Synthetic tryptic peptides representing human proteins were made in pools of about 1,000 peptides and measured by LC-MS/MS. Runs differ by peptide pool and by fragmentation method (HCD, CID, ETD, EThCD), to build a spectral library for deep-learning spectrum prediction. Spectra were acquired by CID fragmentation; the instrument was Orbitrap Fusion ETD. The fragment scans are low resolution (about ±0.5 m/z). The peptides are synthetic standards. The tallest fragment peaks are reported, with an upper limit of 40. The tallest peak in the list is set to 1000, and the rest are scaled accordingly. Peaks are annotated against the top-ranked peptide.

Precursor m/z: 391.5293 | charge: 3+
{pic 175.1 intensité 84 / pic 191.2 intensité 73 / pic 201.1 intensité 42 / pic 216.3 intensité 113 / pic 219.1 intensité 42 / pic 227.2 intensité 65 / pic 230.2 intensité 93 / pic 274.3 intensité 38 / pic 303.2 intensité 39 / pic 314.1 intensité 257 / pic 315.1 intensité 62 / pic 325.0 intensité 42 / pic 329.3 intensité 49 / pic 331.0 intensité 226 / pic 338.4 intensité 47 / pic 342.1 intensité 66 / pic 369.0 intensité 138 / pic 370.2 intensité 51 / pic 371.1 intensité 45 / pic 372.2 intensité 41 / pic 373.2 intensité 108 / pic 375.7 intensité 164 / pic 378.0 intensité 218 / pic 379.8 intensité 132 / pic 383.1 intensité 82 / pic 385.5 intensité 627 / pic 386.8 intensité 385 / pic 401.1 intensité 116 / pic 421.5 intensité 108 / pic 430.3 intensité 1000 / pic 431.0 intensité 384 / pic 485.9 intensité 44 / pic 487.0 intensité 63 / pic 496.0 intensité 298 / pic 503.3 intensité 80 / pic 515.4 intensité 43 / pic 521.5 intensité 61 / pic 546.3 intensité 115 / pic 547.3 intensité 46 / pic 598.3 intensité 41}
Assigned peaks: 175.1: y1, 216.3: y3++, 303.2: y2, 314.1: b3, 331.0: y8+++, 338.4: y5++, 383.1: b4-H2O, 385.5: parent-H2O+++, 401.1: b4, 430.3: y7++, 496.0: y8++, 546.3: y4, 547.3: y4 13C
Top candidate: (-17.03)-QAMSPEDKKR
Match confidence: high, 99%
Calculated monoisotopic mass: 1171.5656 Da; Precursor error: +0.4 ppm; Cleavages seen: 8 of 9; Order not fixed by the main ion series: Q1-A2